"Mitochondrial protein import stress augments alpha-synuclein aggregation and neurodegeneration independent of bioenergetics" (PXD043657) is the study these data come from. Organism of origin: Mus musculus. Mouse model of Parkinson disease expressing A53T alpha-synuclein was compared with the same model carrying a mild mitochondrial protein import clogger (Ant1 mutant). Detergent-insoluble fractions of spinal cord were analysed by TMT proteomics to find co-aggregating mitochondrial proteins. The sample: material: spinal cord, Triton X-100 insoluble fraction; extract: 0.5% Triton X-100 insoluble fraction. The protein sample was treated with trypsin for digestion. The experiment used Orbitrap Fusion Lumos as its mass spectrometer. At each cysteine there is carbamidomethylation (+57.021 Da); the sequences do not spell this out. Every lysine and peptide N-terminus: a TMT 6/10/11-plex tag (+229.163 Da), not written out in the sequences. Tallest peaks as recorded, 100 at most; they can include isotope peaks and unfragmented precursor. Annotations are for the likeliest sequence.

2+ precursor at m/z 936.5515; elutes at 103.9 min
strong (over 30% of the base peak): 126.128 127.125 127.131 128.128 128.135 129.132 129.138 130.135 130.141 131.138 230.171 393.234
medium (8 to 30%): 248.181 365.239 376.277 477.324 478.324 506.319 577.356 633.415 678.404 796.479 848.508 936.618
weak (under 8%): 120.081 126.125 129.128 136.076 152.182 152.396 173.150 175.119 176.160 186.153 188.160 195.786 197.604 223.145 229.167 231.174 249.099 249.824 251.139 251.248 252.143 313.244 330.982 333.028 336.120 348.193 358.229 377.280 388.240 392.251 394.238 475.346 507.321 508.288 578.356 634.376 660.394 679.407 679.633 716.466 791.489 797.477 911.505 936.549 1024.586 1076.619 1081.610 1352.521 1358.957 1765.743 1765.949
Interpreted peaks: 376.277: y1 +K, 477.324: y2 +T, 633.415: y4 +GV, 796.479: y5 +Y, 911.505: y6 +D, 1024.586: y7 +I, 1081.610: y8 +G, 393.234: b1 +Y, 506.319: b2 +L, 577.356: b3 +A, 678.404: b4 +T, 791.489: b5 +I, 848.508: b6 +G, 1076.619: b8 +ID, 660.394: b4-H2O, 365.239: a1, 936.549: precursor++, 336.120: DYG internal, 136.076: immonium Y, 230.171: cleaved tag, 126.125: reporter, 126.128: reporter, 127.125: reporter, 127.131: reporter, 128.128: reporter, 128.135: reporter, 129.128: reporter, 129.132: reporter, 129.138: reporter, 130.135: reporter, 130.141: reporter, 131.138: reporter, 231.174: cleaved tag M+1, 377.280: y1 M+1, 394.238: b1 M+1, 478.324: y2 M+1, 507.321: b2 M+1, 578.356: b3 M+1, 679.407: b4 M+1, 797.477: y5 M+1
Possible sequences:
1. YLATIGIDYGVTK	99%
Elemental formula: C82[13C]8H144N16[15N]2O24
Calculated monoisotopic mass: 1871.0810 Da
Matched intensity: 84%
From protein: DnaJ homolog subfamily C member 27 (Dnajc27, Q8CFP6)